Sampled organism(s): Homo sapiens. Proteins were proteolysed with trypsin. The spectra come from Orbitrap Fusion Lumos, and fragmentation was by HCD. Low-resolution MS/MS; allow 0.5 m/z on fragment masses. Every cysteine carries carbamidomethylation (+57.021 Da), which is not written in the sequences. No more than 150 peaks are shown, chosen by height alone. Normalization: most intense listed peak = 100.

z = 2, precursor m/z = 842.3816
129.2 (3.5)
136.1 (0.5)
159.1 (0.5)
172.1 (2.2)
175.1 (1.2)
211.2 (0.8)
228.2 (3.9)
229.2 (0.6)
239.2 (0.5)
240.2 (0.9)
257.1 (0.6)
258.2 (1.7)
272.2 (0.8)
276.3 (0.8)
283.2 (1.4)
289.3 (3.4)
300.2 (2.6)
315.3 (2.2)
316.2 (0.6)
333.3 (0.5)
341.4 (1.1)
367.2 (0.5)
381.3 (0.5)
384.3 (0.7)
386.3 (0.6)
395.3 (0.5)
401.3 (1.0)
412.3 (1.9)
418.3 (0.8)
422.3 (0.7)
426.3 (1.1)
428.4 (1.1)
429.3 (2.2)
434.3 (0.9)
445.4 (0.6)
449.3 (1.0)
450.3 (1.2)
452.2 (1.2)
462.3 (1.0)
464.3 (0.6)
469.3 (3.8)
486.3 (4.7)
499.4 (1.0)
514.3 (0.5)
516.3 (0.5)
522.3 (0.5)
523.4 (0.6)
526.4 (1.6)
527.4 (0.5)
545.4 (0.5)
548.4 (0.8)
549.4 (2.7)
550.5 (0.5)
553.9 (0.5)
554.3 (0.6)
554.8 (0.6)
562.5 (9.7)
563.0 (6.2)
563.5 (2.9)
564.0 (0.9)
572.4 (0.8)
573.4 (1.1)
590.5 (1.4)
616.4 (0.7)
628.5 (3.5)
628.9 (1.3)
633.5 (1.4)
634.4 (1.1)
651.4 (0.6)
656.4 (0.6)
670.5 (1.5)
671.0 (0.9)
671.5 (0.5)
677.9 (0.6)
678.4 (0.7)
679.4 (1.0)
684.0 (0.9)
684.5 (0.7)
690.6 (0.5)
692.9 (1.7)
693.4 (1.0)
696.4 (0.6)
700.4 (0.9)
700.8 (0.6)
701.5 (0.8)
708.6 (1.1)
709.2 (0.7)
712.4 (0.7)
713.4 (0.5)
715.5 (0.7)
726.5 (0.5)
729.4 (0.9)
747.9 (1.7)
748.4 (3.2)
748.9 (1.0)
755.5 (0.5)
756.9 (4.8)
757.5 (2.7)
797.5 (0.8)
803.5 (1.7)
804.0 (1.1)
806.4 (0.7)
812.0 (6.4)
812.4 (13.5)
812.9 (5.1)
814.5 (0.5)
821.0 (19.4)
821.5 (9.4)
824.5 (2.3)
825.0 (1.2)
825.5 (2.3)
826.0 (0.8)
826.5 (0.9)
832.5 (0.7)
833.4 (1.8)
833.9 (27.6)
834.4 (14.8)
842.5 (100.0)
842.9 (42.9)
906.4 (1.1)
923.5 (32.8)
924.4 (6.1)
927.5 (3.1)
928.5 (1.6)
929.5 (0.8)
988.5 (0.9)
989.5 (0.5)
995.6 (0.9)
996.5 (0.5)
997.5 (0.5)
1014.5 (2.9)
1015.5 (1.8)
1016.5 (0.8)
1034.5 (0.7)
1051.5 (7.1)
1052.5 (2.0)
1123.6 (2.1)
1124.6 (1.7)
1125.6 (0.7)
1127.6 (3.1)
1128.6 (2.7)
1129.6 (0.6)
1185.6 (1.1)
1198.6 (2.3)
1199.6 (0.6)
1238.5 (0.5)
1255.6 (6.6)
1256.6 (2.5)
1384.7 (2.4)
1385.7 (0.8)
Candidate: [Carbamyl]-QQEGFKPNYMENR
Estimated confidence: good
PTMs: carbamylation on the N-terminus | Chemical formula: C71H106N22O24S | Calculated monoisotopic mass: 1682.7471 Da | Backbone bonds with an ion: 11 of 12 | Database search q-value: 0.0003 | From protein: Paraspeckle component 1 (PSPC1, Q8WXF1) | Protein positions: 375-387 | Protein's organism: Homo sapiens | Observed mass: 1682.749 Da | Order not shown by the fragments: P7-N8
Annotated peaks: 175.1 is y1, 289.3 is y2, 418.3 is y3, 549.4 is y4, 712.4 is y5, 923.5 is y7, 1051.5 is y8, 1198.6 is y9, 1255.6 is y10, 628.5 is y10 2+, 1384.7 is y11, 756.9 is y12 2+, 172.1 is b1, 300.2 is b2, 429.3 is b3, 486.3 is b4, 633.5 is b5, 906.4 is y7-NH3, 1034.5 is y8-NH3, 283.2 is b2-NH3, 412.3 is b3-NH3, 469.3 is b4-NH3, 616.4 is b5-NH3, 550.5 is y4 M+1, 924.4 is y7 M+1, 1052.5 is y8 M+1, 1199.6 is y9 M+1, 1256.6 is y10 M+1, 1385.7 is y11 M+1